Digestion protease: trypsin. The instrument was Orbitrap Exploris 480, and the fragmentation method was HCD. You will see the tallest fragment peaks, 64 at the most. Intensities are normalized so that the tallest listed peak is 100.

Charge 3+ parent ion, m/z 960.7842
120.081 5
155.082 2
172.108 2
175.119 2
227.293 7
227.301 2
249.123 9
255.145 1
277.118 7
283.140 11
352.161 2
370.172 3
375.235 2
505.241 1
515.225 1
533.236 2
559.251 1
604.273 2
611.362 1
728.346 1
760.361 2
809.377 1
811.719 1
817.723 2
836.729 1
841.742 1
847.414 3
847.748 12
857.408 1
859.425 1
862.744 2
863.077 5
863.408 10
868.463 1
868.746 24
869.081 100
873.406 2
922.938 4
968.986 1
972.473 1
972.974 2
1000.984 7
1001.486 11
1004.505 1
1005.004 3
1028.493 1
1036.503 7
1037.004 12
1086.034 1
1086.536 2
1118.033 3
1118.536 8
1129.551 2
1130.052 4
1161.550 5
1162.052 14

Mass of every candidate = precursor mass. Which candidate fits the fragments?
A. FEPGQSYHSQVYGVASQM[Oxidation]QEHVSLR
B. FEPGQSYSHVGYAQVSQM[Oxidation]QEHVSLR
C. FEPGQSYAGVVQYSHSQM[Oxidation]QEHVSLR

FEPGQSYAGVVQYSHSQM[Oxidation]QEHVSLR, candidate C.

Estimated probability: 99%
Annotation:
imm F: 120.081
y1: 175.119
a2: 249.123
b2: 277.118
internal PGQ: 283.140
internal PGQS: 370.172
y3: 375.235
internal PGQSY: 533.236
b5: 559.251
internal PGQSYA: 604.273
y5: 611.362
y13 2+: 809.377
y7: 868.463
y23 3+: 868.746
y14 2+: 873.406
y15 2+: 922.938
y17-CH4SO 2+: 968.986
y16 2+: 972.473
y16 2+ isotope: 972.974
y17 2+: 1000.984
y17 2+ isotope: 1001.486
y18-CH4SO 2+: 1004.505
y18-CH4SO 2+ isotope: 1005.004
y18 2+: 1036.503
y18 2+ isotope: 1037.004
y19-CH4SO 2+: 1086.034
y19-CH4SO 2+ isotope: 1086.536
y19 2+: 1118.033
y19 2+ isotope: 1118.536
y20-CH4SO 2+: 1129.551
y20-CH4SO 2+ isotope: 1130.052
y20 2+: 1161.550
y20 2+ isotope: 1162.052